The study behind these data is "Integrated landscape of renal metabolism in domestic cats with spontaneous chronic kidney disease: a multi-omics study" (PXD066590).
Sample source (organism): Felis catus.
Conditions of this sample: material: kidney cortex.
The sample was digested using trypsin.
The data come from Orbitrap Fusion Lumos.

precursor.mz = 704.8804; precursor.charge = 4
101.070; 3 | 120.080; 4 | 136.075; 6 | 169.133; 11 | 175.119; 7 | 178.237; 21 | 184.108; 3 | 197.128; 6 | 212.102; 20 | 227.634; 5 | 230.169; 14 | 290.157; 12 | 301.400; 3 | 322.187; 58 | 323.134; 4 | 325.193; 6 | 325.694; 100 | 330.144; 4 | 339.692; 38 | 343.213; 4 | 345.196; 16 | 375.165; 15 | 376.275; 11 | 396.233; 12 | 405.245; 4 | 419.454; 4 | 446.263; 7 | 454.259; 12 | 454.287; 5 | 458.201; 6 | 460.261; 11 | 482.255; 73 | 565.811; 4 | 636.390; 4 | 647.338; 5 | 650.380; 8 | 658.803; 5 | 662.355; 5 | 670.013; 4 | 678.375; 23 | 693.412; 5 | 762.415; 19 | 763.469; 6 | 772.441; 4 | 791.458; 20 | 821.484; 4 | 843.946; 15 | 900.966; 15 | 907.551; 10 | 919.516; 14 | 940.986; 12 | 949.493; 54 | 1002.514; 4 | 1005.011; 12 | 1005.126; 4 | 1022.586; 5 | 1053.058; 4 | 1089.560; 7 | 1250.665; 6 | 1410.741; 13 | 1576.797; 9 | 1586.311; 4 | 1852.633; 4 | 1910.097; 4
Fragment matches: 175.119 [y1], 322.187 [y2], 907.551 [y5], 1022.586 [y6], 662.355 [y9²⁺], 1410.741 [y10], 762.415 [y11²⁺], 843.946 [y12²⁺], 900.966 [y13²⁺], 949.493 [y14²⁺], 345.196 [b1], 482.255 [b2], 290.157 [b3²⁺], 678.375 [b4], 339.692 [b4²⁺], 791.458 [b5], 396.233 [b5²⁺], 919.516 [b6], 460.261 [b6²⁺], 565.811 [b8²⁺], 647.338 [b9²⁺], 940.986 [y14-NH3²⁺], 1005.011 [y15-NH3²⁺], 454.259 [a2], 650.380 [a4], 763.469 [a5], 169.133 [int. PV-CO], 184.108 [int. PN-CO], 197.128 [int. PV], 212.102 [int. PN], 375.165 [int. PNY], 101.070 [Imm-Q], 120.080 [Imm-F], 136.075 [Imm-Y], 230.169 [whole tag]
Likeliest peptide: [TMT6plex]-DHPVIQPNYLSTEADIK[TMT6plex]DFR
Probability correct: 99%
Modifications: a TMT 6/10/11-plex tag on the N-terminus and a TMT 6/10/11-plex tag on K17; Monoisotopic mass: 2815.4910 Da; Share of listed intensity explained: 69%; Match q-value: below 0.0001